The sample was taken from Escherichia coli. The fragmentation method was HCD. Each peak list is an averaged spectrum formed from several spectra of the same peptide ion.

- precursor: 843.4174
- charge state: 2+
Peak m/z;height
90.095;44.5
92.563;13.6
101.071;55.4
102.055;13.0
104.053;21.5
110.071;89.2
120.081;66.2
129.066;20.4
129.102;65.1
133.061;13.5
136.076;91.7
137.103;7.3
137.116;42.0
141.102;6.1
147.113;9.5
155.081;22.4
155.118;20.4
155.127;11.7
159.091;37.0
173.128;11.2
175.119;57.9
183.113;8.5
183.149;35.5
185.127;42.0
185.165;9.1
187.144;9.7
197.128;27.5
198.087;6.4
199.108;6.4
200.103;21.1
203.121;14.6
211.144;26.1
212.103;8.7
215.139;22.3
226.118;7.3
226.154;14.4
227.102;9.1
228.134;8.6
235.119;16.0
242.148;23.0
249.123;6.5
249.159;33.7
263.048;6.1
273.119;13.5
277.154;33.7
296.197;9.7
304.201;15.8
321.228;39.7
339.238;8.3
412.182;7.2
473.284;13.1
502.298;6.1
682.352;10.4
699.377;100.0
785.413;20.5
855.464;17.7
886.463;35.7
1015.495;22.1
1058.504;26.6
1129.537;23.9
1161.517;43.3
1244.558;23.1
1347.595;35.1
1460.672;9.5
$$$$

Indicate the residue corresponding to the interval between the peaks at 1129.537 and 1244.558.
Observed difference: 115.021. Matching residue: aspartate (D). Residue mass: 115.027.

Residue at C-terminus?
R = arginine.

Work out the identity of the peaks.
175.119 is y1, 473.284 is y4, 699.377 is y6, 855.464 is y8, 1015.495 is y10, 1129.537 is y11, 1244.558 is y12, 215.139 is b2, 682.352 is y6-17, 197.128 is b2-18, 296.197 is b3-18, 187.144 is a2, 412.182 is internal-PENA, 101.071 is immonium Q, 102.055 is immonium E

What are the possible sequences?
LTVQDNGCGVPENAIR
How sure: 99%

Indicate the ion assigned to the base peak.
m/z 699.377 is assigned as y6, that is, the last 6 residues (PENAIR), charge 1+.